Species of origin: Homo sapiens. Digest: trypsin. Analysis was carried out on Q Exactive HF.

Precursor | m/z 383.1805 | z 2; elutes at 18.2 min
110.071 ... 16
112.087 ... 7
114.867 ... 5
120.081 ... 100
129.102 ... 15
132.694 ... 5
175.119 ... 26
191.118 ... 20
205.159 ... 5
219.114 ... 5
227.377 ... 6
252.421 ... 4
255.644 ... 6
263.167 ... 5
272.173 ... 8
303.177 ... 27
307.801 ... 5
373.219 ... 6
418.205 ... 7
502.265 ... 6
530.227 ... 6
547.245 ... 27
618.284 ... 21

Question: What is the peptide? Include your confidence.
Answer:
- FAEDGAR (confidence 99%)

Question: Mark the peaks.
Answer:
120.081: immonium F
303.177: y3
547.245: y5
175.119: y1
618.284: y6
191.118: a2
112.087: immonium R-NH3
418.205: y4
219.114: b2

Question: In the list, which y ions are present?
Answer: y1, y3, y4, y5 and y6.